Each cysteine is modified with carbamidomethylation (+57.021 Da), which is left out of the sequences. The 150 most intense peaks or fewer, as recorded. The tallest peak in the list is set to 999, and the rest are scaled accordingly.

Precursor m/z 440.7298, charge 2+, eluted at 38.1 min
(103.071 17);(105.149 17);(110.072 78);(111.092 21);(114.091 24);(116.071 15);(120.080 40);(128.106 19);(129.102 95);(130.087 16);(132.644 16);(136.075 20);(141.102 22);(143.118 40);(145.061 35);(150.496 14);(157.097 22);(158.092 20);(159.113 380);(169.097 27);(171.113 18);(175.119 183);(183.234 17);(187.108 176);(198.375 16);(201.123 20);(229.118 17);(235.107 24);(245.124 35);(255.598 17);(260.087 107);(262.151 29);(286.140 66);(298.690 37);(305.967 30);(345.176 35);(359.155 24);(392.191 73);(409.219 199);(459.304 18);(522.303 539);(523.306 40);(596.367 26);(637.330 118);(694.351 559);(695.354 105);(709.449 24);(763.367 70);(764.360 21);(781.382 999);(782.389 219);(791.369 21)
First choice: VSGDIFSR
Estimated confidence: 99%
Mods: none
Chemical formula: C38H61N11O13
Mass error: +0.0 ppm
Intensity explained: 86%
Cleavages seen: 7 of 7
Neutral mass: 879.445 Da
Assignments: y1+ (175.119), y2+ (262.151), y3+ (409.219), y4+ (522.303), y5+ (637.330), y6+ (694.351), y7+ (781.382), b2+ (187.108), b4+ (359.155), y1-NH3+ (158.092), y2-NH3+ (245.124), y3-NH3+ (392.191), y7-H2O+ (763.367), y7-NH3+ (764.360), b2-H2O+ (169.097), a2+ (159.113), int(SG) (145.061), int(DI-CO) (201.123), int(DI) (229.118), int(FS) (235.107), int(SGD) (260.087), int(GDI) (286.140), imm F (120.080), y4+ iso1 (523.306), y6+ iso1 (695.354), y7+ iso1 (782.389)

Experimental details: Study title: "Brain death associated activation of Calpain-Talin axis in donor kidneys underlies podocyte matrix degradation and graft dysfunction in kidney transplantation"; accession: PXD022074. The sample originates from Homo sapiens. Sample conditions: run type: fraction series; material: kidney cortex biopsy, pooled; fraction: gel slice 12. Proteins were proteolysed with trypsin. Tandem mass spectra were obtained on Q Exactive HF.